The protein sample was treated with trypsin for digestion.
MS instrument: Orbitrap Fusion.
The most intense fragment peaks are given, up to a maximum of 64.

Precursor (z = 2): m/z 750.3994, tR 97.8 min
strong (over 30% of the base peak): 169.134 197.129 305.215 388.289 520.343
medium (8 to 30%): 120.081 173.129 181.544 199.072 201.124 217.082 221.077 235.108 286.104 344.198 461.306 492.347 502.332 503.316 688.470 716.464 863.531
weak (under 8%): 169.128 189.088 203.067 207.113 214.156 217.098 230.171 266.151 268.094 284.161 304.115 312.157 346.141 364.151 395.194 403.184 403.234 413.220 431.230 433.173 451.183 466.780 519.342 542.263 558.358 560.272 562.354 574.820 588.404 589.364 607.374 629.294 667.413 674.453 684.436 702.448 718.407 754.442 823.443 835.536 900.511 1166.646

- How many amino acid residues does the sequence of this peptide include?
  11 residues long.

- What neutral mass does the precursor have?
  With 1.00728 as the proton mass, (m/z − 1.00728) × 2 = 1498.784 Da.

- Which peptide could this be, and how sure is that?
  {"SK(+304.21)PVFSESLSD": "very high, 99%"}

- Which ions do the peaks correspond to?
  Imm-F 120.081; y2-H2O 203.067; y2 221.077; internal SES-H2O 286.104; internal SES 304.115; intact tag 305.215; internal PVF 344.198; internal FSE-H2O 346.141; internal FSE 364.151; y4-H2O 403.184; internal PVFS 431.230; internal FSES 451.183; b6-H2O++ 466.780; a2 492.347; b2-H2O 502.332; b2-NH3 503.316; b2 520.343; internal PVFSE 560.272; b8-H2O++ 574.820; a4 688.470; b4 716.464; a5 835.536; b5 863.531; b8 1166.646

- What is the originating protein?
  Mitochondrial import inner membrane translocase subunit Tim8 A (Timm8a1, Q9WVA2), residues 87 to 97.

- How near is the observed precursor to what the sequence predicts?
  The m/z should be 750.3993 in theory, so the error is +0.2 ppm.

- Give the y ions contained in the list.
  y2.

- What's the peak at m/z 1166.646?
  At m/z 1166.646: b8, corresponding to the first 8 residues (SKPVFSES), charge 1+.